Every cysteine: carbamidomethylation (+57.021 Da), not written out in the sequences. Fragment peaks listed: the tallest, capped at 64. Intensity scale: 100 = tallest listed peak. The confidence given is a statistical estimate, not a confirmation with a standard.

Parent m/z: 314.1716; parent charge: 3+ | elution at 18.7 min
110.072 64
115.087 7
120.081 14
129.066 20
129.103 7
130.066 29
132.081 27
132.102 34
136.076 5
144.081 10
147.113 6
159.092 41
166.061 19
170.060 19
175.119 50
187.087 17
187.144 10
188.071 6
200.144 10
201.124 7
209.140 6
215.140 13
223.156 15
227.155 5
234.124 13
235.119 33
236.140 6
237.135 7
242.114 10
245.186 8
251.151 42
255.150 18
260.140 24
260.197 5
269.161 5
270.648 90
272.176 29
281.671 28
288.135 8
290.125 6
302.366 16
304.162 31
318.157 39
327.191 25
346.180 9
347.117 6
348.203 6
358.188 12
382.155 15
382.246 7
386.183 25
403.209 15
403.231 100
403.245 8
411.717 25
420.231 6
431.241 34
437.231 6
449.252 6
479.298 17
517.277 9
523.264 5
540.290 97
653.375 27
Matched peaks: y1 +R 175.119, y2 +E 304.162, y3 +V 403.231, y4 +H 540.290, y4^2 270.648, y5 +L 653.375, y5^2 327.191, y6^2 +W 420.231, b2 +TW 288.135, y4-NH3 523.264, y6-NH3^2 411.717, a2 260.140, int HV-CO 209.140, int LH-CO 223.156, int HV 237.135, int LH 251.151, int WLH 437.231, immonium H 110.072, immonium W 159.092
Potential peptides:
- TWLHVER, near certain
Modifications: none; Formula: C43H65N13O11; Monoisotopic mass: 939.4926 Da; Mass error: +0.3 ppm; Precursor neutral mass: 939.493 Da; Cleavage: one end was not made by the enzyme

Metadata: Sample: Legionella pneumophila. The proteins were cleaved with trypsin. Which instrument and fragmentation? Q Exactive and HCD.